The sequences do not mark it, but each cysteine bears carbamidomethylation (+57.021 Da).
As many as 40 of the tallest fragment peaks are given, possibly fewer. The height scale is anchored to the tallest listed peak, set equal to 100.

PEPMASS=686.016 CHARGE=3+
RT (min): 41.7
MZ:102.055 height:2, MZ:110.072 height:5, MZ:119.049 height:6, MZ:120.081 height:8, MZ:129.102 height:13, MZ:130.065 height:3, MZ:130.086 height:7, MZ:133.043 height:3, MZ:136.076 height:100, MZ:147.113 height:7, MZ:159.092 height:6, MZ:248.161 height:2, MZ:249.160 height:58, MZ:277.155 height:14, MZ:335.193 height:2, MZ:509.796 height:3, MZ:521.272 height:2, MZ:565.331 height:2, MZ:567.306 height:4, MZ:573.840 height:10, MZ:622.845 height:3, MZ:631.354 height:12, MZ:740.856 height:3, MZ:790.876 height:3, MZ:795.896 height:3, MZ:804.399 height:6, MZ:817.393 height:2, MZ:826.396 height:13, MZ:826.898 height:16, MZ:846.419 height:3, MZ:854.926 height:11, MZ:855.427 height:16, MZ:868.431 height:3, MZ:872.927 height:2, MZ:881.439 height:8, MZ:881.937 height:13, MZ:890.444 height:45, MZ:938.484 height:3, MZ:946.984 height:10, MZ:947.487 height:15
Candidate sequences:
  YLATCADDRTVRIWSTK (99%)
Theoretical neutral mass: 2055.0208 Da
Share of listed intensity explained: 82%
Bond coverage: 10 of 16
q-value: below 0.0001
Protein: Transducin beta-like protein 2 (Tbl2, Q9R099)
Organism: Mus musculus
Peaks accounted for: 147.113 [y1]; 248.161 [y2]; 335.193 [y3]; 521.272 [y4]; 573.840 [y9^2]; 631.354 [y10^2]; 804.399 [y13^2]; 854.926 [y14^2]; 890.444 [y15^2]; 946.984 [y16^2]; 277.155 [b2]; 129.102 [y1-H2O]; 130.086 [y1-NH3]; 565.331 [y9-NH3^2]; 622.845 [y10-NH3^2]; 795.896 [y13-NH3^2]; 846.419 [y14-NH3^2]; 881.439 [y15-H2O^2]; 881.937 [y15-NH3^2]; 249.160 [a2]; 133.043 [imm(C(cam))]; 136.076 [imm(Y)]; 855.427 [y14^2 M+1]; 947.487 [y16^2 M+1]

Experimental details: Sample origin: Mus musculus. Experimental condition: fraction: SAX fraction pH 3. The sample was digested using trypsin. The fragments were produced by HCD.